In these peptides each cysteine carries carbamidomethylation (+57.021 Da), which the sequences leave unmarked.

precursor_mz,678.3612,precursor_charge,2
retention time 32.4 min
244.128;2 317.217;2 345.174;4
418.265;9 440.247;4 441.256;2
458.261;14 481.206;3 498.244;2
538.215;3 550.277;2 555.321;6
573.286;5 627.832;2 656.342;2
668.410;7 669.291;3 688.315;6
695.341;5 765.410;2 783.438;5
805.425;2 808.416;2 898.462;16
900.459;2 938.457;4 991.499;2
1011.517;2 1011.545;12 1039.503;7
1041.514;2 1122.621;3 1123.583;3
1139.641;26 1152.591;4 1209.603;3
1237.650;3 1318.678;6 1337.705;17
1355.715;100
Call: TDKIDDLHTLGK
P(correct): 99%
Modified residues: none; Intensity explained: 81%; Bond coverage: 11 of 11; From protein: ATP-dependent zinc metalloprotease FtsH (ftsH, B8H444); Location: 564-575; Neutral mass: 1354.708 Da; Termini: one end was not made by the enzyme
Assigned peaks: 1355.715 is precursor, 1139.641 is y10, 898.462 is y8, 458.261 is b4, 1011.545 is y9, 418.265 is y4, 1039.503 is b9, 668.410 is y6, 555.321 is y5, 688.315 is b6, 573.286 is b5, 783.438 is y7, 938.457 is b8, 345.174 is b3, 440.247 is b4-H2O, 1152.591 is b10, 1209.603 is b11, 1122.621 is y10-NH3, 1237.650 is y11-NH3, 481.206 is internal DDLH, 627.832 is y11^2, 244.128 is internal DK, 317.217 is y3

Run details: The biological source of the sample is Caulobacter vibrioides NA1000. Experimental condition: strain: NA1000; material: whole cells. Cleavage enzyme: trypsin. Instrument of acquisition: timsTOF Pro.